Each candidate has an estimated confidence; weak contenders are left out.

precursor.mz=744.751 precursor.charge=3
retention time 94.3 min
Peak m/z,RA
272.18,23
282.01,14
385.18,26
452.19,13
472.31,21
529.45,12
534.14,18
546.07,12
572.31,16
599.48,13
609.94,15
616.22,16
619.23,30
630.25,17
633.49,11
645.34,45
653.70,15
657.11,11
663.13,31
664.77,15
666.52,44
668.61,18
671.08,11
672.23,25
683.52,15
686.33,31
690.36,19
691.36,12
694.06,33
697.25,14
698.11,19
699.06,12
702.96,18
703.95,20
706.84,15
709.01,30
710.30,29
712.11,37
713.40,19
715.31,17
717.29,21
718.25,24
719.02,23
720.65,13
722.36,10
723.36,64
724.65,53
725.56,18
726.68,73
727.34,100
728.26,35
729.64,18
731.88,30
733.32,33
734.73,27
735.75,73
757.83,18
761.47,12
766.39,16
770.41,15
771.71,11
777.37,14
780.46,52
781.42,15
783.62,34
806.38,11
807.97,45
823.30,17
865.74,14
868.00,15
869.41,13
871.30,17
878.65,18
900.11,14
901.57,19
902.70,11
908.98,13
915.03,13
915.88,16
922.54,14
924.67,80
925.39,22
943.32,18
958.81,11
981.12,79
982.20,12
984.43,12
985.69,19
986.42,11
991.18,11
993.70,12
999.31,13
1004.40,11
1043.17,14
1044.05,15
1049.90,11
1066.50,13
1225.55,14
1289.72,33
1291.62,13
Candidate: SGATLVQLYTALAYGGPALIPR (highly likely)
PTMs: none; Formula: C103H166N26O29; Calculated mass: 2231.2314 Da; Explained intensity: 29%; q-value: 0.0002; Stretches of unproven order: S1-T4, L5-L8, Y9-L12, P17-A18, P21-R22
Fragment ions: 272.18: y2, 385.18: y3, 609.94: b12(2+), 645.34: b13(2+), 666.52: y6, 723.36: y7, 727.34: b14(2+), 731.88: y14(2+), 770.41: b8, 780.46: y8, 781.42: y8 13C, 868.00: b18(2+), 924.67: b19(2+), 943.32: y9, 958.81: y18(2+), 981.12: b20(2+), 1289.72: b13

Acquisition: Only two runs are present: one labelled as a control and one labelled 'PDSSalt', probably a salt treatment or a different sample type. Cleavage enzyme: trypsin. Fragmented using CID. Expect fragment mass errors of up to 0.5 m/z.